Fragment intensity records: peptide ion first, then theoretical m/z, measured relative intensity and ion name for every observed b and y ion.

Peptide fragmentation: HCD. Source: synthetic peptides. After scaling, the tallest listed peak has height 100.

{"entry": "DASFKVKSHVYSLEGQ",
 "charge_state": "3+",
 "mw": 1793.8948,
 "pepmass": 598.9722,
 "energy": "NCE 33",
 "moz": [147.076,187.071,204.098,274.103,333.140,421.172,500.764,549.267,550.298,623.825,631.830,648.335,675.346,731.888,776.430,796.409,824.920,863.462,1000.521,1099.589,1262.653],
 "I": [74,100,74,24,3,4,9,3,15,1,17,14,34,29,2,19,13,2,4,6,2],
 "ann": ["y1","b2","y2","b3","y3","b4","b9^2","b5","b10^2","y11^2","b11^2","b6","b12^2","b13^2","b7","b14^2","b15^2","b8","b9","b10","b11"]}

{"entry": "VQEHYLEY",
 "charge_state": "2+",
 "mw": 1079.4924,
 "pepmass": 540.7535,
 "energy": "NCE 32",
 "moz": [182.081,228.134,311.124,329.153,357.177,385.695,450.217,494.236,657.299,724.330,770.383,853.373,899.426,981.431],
 "I": [100,12,4,6,4,2,3,39,60,3,41,6,32,4],
 "ann": ["y1","b2","y2","b5^2","b3","b6^2","b7^2","b4","b5","y5","b6","y6","b7","y7"]}

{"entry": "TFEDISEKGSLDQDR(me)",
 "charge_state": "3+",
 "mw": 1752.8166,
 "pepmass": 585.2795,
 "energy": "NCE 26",
 "moz": [189.135,249.123,378.166,432.220,466.743,493.193,531.265,547.247,574.781,631.323,660.331,688.836,747.363,753.358,804.385,826.892,932.480],
 "I": [2,17,3,3,3,3,2,3,17,12,2,29,3,100,8,10,2],
 "ann": ["y1","b2","b3","y3","y8^2","b4","y9^2","y4","y10^2","y11^2","y5","y12^2","y6","y13^2","y7","y14^2","y8"]}

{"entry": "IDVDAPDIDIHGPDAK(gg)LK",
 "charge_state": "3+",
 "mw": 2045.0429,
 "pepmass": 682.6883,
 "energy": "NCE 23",
 "moz": [229.118,328.187,443.214,514.251,546.812,573.372,604.325,660.867,718.381,766.907,785.452,802.426,842.473,859.939,909.473,966.987,979.532,1092.616,1207.643],
 "I": [28,8,8,8,6,3,3,5,3,100,3,39,6,72,65,41,3,1,2],
 "ann": ["b2","b3","b4","b5","y9^2","y4","y10^2","y11^2","y12^2","y13^2","y6","y14^2","y7","y15^2","y16^2","y17^2","y8","y9","y10"]}

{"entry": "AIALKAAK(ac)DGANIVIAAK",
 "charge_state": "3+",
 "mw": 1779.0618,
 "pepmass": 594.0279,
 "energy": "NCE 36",
 "moz": [147.113,185.128,218.150,256.166,289.187,402.271,501.340,568.382,614.424,639.419,706.417,762.959,798.478,799.504,856.525,971.552,981.573,1141.658,1166.653,1212.695,1283.732],
 "I": [41,100,40,35,68,54,55,6,20,8,35,13,38,8,38,43,6,16,7,26,33],
 "ann": ["y1","b2","y2","b3","y3","y4","y5","b6","y6","b7","y14^2","y15^2","y16^2","y8","y9","y10","b10","y11","b12","y12","y13"]}